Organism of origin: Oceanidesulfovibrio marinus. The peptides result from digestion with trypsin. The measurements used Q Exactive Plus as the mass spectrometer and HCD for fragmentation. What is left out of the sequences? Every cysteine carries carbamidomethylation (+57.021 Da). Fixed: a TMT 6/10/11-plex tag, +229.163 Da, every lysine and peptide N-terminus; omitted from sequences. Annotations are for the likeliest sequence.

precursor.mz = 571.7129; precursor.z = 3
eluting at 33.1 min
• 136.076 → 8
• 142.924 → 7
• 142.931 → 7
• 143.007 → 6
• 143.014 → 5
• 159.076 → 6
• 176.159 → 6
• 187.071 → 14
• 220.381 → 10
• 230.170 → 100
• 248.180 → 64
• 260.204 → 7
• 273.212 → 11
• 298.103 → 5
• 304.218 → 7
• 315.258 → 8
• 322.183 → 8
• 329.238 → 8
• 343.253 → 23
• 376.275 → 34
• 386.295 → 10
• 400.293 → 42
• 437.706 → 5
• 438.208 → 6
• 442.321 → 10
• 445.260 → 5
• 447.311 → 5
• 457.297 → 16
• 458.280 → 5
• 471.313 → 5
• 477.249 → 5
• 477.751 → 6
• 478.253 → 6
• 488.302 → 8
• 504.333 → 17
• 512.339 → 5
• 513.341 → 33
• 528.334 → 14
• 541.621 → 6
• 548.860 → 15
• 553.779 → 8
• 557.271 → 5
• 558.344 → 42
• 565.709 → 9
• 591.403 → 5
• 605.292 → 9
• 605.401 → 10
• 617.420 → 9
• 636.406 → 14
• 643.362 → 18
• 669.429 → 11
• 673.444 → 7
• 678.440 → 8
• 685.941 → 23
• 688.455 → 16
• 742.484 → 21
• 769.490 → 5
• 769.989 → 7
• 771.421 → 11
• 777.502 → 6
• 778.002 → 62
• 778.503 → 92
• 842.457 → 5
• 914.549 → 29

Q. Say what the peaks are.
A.
ion	m/z
y1	376.275
y2	504.333
y3	617.420
y4	688.455
y6	914.549
y7 2+	636.406
y8 2+	685.941
b1	343.253
b2	442.321
b3 2+	400.293
b5 2+	513.341
b6 2+	548.860
b7 2+	605.401
b8 2+	669.429
a1	315.258
precursor-H2O 3+	565.709
intact tag	230.170

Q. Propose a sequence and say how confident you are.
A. LVKPEALQK 99%

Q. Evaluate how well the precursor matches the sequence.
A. The m/z calculates to 571.7129, so the error is 0.0 ppm.

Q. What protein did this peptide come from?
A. uroporphyrinogen-III C-methyltransferase (cobA, A0ABX6NLR4), residues 448 to 456.

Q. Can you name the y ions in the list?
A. y1, y2, y3, y4, y6, y7 and y8.

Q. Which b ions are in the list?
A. b1, b2, b3, b5, b6, b7 and b8.